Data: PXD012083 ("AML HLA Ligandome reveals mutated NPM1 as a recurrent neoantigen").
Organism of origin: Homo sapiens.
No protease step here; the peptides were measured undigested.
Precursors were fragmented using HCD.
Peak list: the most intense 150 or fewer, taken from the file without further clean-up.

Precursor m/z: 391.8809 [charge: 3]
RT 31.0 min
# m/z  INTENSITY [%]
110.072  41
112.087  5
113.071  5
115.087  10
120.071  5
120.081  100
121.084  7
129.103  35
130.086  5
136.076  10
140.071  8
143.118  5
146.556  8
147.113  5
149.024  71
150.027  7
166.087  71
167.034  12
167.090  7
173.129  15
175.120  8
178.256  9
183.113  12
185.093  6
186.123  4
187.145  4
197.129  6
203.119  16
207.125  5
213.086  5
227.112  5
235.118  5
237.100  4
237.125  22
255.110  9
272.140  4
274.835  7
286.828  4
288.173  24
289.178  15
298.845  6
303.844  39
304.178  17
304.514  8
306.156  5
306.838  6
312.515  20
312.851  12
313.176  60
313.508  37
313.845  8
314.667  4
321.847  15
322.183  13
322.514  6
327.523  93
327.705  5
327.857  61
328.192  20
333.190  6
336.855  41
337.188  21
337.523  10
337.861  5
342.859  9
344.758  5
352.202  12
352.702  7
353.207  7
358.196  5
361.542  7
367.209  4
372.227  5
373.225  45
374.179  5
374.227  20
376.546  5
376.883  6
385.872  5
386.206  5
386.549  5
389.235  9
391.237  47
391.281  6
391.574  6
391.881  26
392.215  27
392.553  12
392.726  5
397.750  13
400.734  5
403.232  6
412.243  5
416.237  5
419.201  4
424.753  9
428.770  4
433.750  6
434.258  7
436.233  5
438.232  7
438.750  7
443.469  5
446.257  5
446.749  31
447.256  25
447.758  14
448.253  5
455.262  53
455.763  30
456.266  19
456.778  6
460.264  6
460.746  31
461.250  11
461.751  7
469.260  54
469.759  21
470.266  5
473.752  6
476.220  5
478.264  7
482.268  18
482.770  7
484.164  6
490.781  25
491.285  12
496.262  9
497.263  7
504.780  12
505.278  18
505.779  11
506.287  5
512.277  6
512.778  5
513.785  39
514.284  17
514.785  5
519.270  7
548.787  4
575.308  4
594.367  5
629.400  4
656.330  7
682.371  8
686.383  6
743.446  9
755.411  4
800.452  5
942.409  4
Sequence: DRFRKPHAF
Reliability: secure
PTMs: none
Chemical formula: C54H80N18O12
Theoretical neutral mass: 1172.6203 Da
Error: +0.5 ppm
Protein: DNA-binding protein RFX7 (RFX7, Q2KHR2)
Residues: 1092-1100
Measured neutral mass: 1172.621 Da
Fragment assignments: 110.072 is H immonium | 112.087 is R-NH3 immonium | 120.081 is F immonium | 121.084 is F immonium 13C | 166.087 is y1 | 167.090 is y1 13C | 237.125 is y2 | 255.110 is b2-NH3 | 272.140 is b2 | 306.156 is internal PHA | 352.202 is b5(2+) | 352.702 is b5(2+) 13C | 374.179 is y3 | 385.872 is precursor-H2O(3+) | 386.206 is precursor-H2O(3+) 13C | 391.881 is precursor(3+) | 392.215 is precursor(3+) 13C | 392.553 is precursor(3+) 13C2 | 400.734 is b6(2+) | 419.201 is b3 | 460.264 is b7-H2O(2+) | 460.746 is b7-NH3(2+) | 461.250 is b7-NH3(2+) 13C | 461.751 is b7-NH3(2+) 13C2 | 469.260 is b7(2+) | 469.759 is b7(2+) 13C | 496.262 is b8-NH3(2+) | 504.780 is b8(2+) | 575.308 is b4 | 686.383 is b5-NH3 | 800.452 is b6